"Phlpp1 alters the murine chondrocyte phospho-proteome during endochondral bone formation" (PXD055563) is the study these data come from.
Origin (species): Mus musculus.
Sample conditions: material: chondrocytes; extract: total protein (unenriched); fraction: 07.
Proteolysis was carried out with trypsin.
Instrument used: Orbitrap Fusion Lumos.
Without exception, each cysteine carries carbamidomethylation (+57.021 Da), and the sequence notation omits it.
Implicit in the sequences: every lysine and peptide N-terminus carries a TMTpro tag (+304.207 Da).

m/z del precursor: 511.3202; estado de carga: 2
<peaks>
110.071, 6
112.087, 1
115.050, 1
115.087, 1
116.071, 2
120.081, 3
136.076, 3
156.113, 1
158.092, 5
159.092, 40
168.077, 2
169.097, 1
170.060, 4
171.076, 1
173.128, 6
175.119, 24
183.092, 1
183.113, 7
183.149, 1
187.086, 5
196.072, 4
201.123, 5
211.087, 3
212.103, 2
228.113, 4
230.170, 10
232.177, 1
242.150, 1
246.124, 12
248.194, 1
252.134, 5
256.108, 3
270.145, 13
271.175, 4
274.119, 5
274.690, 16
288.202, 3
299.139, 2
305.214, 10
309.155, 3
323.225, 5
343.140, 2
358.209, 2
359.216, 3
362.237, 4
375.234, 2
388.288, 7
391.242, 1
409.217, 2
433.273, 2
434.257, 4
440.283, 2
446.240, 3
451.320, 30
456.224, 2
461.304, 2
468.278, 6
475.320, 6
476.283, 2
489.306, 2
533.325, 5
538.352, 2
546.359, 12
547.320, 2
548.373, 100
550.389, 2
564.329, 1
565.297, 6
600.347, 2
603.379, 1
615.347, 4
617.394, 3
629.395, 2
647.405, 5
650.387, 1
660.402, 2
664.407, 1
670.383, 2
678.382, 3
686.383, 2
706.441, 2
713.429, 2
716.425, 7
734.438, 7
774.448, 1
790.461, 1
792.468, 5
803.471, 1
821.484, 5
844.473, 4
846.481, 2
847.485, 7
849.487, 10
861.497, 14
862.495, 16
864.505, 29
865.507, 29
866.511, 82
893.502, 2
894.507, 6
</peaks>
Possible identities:
1) GLATSLR, 0.90
Precursor mass error: +0.6 ppm
Share of listed intensity explained: 15%
Cleavages seen: 6 of 6
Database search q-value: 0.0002
Protein: Spartin (Spart, Q8R1X6)
Organism: Mus musculus
Residues the ladder does not order: none
Assigned peaks: 112.087 -> immonium R-NH3, 158.092 -> y1-NH3, 175.119 -> y1, 271.175 -> y2-NH3, 288.202 -> y2, 305.214 -> tag ion, 358.209 -> y3-NH3, 362.237 -> b1, 375.234 -> y3, 475.320 -> b2, 476.283 -> y4, 546.359 -> b3, 547.320 -> y5, 629.395 -> b4-H2O, 647.405 -> b4, 660.402 -> y6, 706.441 -> a5, 716.425 -> b5-H2O, 734.438 -> b5